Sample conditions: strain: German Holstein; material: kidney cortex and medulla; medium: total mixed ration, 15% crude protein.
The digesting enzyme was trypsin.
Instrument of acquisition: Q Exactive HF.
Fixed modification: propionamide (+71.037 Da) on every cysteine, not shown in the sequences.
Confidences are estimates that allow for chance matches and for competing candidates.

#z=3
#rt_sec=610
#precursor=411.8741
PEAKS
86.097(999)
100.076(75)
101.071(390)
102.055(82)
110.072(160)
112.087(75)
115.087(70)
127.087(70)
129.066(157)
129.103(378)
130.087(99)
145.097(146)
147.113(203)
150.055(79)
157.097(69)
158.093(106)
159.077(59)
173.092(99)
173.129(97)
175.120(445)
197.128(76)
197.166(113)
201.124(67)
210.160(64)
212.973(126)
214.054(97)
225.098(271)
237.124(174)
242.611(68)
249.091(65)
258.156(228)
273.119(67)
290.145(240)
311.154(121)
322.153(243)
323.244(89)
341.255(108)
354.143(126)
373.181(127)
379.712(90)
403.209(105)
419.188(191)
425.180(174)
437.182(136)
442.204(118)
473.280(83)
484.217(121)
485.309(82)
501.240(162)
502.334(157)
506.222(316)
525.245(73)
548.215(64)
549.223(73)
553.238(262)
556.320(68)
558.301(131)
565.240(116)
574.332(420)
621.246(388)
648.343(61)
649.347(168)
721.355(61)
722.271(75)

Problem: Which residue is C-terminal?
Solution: Arginine, R.

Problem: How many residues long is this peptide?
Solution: Its length is 11 residues.

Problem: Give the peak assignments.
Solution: y1 = 175.120, y2 = 290.145, y3 = 419.188, y4 = 506.222, y5 = 621.246, b3 = 341.255, b5 = 485.309, y1-NH3 = 158.093, y2-NH3 = 273.119, b2-H2O = 210.160, b3-H2O = 323.244, immonium L/I = 86.097, immonium Q = 101.071, immonium E = 102.055, immonium R-NH3 = 112.087

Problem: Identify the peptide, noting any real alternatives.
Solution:
#1 KVLSGQDSEDR (confidence 99%)